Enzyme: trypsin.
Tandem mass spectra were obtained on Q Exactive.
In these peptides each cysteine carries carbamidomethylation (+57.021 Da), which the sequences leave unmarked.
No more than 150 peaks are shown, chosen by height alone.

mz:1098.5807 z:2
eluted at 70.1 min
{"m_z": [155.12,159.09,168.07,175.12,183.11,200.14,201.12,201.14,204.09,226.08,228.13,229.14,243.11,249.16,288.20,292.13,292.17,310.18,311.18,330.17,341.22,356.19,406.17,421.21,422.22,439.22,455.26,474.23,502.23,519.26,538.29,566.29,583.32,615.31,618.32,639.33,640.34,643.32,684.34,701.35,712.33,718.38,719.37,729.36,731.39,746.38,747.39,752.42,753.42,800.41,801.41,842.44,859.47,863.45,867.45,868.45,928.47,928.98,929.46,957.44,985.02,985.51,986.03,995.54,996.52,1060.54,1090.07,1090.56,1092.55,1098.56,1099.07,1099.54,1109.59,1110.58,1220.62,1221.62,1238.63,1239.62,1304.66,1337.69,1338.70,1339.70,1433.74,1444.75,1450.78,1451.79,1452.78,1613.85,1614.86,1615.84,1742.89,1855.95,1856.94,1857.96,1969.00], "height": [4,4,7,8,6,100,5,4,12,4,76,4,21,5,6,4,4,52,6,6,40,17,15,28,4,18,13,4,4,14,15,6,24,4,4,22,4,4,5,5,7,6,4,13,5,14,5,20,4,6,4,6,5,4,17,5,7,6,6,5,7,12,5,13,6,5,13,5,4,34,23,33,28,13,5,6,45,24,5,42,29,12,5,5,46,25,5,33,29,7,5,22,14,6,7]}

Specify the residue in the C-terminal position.
Lysine, i.e. K.

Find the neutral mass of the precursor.
In daltons, 2195.147, from (m/z − 1.00728) × 2.

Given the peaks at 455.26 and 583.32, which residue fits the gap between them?
The spacing comes out at 128.06. That corresponds to glutamine (Q), residue mass 128.06.

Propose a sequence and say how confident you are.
{"NILNQYLVENKDLTVEYK": 0.99}

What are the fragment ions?
183.11 [int. TV-H2O]; 200.14 [a2]; 201.12 [int. TV]; 201.14 [a2 iso1]; 228.13 [b2]; 229.14 [b2 iso1]; 243.11 [int. NQ]; 292.13 [int. QY]; 292.17 [y2-H2O]; 310.18 [y2]; 311.18 [y2 iso1]; 330.17 [int. DLT]; 341.22 [b3]; 356.19 [int. LNQ]; 406.17 [int. NQY]; 421.21 [y3-H2O]; 422.22 [y3-H2O iso1]; 439.22 [y3]; 455.26 [b4]; 519.26 [int. LNQY]; 538.29 [y4]; 566.29 [b5-NH3]; 583.32 [b5]; 639.33 [y5]; 640.34 [y5 iso1]; 729.36 [b6-NH3]; 746.38 [b6]; 747.39 [b6 iso1]; 752.42 [y6]; 753.42 [y6 iso1]; 842.44 [b7-NH3]; 859.47 [b7]; 867.45 [y7]; 868.45 [y7 iso1]; 928.47 [y15^2]; 985.02 [y16^2]; 985.51 [y16^2 iso1]; 995.54 [y8]; 1090.07 [p-NH3^2]; 1092.55 [y9-NH3]; 1109.59 [y9]; 1110.58 [y9 iso1]; 1220.62 [y10-H2O]; 1221.62 [y10-H2O iso1]; 1238.63 [y10]; 1239.62 [y10 iso1]; 1337.69 [y11]; 1338.70 [y11 iso1]; 1339.70 [y11 iso2]; 1444.75 [b12]; 1450.78 [y12]; 1451.79 [y12 iso1]; 1613.85 [y13]; 1614.86 [y13 iso1]; 1855.95 [y15]; 1856.94 [y15 iso1]

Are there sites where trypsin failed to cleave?
missed=1; after K11.

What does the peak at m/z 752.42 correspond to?
The ion at m/z 752.42 is y6, corresponding to the last 6 residues (LTVEYK), charge 1+.

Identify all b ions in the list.
b2, b3, b4, b5, b6, b7 and b12.

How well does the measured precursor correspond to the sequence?
The calculated m/z equals 1098.5810; accordingly, the error equals -0.3 ppm.